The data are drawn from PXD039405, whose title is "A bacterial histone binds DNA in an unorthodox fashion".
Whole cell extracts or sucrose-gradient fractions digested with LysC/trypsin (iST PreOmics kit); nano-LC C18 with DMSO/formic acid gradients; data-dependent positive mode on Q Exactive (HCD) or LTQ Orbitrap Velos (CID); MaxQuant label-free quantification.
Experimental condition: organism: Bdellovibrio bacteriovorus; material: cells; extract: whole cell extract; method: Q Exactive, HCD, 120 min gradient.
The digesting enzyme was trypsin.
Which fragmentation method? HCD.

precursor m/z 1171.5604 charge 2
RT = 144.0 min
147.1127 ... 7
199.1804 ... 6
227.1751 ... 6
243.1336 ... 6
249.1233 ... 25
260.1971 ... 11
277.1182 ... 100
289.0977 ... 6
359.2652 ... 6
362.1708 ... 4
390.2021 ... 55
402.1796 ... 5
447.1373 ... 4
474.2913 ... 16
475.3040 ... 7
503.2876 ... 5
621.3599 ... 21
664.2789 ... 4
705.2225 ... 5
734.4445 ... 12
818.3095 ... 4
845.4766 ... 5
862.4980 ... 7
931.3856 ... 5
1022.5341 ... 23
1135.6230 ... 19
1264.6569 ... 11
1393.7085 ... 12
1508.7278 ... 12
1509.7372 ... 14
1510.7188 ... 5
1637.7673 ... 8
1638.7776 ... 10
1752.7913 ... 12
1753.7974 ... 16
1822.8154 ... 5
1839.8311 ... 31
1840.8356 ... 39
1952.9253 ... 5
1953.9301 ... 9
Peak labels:
- 147.1127: y1
- 199.1804: int(LL-CO)
- 227.1751: int(LL)
- 243.1336: int(EL)
- 249.1233: a2
- 260.1971: y2
- 277.1182: b2
- 289.0977: int(C(cam)Q)
- 359.2652: y3
- 362.1708: int(FDV)
- 390.2021: b3
- 402.1796: int(LC(cam)Q)
- 447.1373: int(SDED)
- 474.2913: y4
- 503.2876: b4
- 621.3599: y5
- 734.4445: y6
- 845.4766: y7-NH3
- 862.4980: y7
- 1022.5341: y8
- 1135.6230: y9
- 1264.6569: y10
- 1393.7085: y11
- 1508.7278: y12
- 1509.7372: y12 13C
- 1637.7673: y13
- 1638.7776: y13 13C
- 1752.7913: y14
- 1753.7974: y14 13C
- 1822.8154: y15-NH3
- 1839.8311: y15
- 1840.8356: y15 13C
- 1952.9253: y16
- 1953.9301: y16 13C
Top hit: FELLSDEDEELC(cam)QLFDVIK (very high)
Formula: C104H160N22O37S
Calculated mass: 2341.1035 Da
Share of listed intensity explained: 95%
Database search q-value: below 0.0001
Taxon: Bdellovibrio bacteriovorus
Observed mass: 2341.106 Da